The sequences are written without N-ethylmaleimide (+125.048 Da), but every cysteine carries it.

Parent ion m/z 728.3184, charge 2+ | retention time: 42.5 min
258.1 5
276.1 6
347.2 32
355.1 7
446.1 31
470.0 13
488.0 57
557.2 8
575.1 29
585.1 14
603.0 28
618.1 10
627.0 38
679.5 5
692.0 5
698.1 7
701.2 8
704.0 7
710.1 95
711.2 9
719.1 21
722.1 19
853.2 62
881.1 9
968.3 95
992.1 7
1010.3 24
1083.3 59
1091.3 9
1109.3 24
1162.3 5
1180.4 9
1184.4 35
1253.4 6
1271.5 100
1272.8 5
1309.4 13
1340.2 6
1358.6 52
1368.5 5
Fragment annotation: y2 +EK (276.1); y3 +A (347.2); y4 +V (446.1); y5 +E (575.1); y6 +F (722.1); y7 +M (853.2); y8 +D (968.3); y9 +D (1083.3); y10 +T (1184.4); y11 +S (1271.5); y12 +S (1358.6); y12 2+ (679.5); b5 (488.0); b6 +D (603.0); b8 +MF (881.1); b9 +E (1010.3); b10 +V (1109.3); b11 +A (1180.4); b12 +E (1309.4); y2-H2O (258.1); y5-H2O (557.2); y11-H2O (1253.4); y12-H2O (1340.2); b4-H2O (355.1); b5-H2O (470.0); b6-H2O (585.1); b9-H2O (992.1); b10-H2O (1091.3); b11-H2O (1162.3); prec-H2O 2+ (719.1)
Top hit: PSSTDDMFEVAEK
How sure: 99%
PTMs: none
Elemental formula: C61H94N14O25S
Calculated monoisotopic mass: 1454.6235 Da
Precursor error: -0.9 ppm
Share of listed intensity explained: 81%
Neutral mass: 1454.622 Da

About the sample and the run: Protease used: trypsin. Data were collected with CID fragmentation on Orbitrap Fusion Lumos. Fragments were measured at unit resolution, so match them within 0.5 m/z.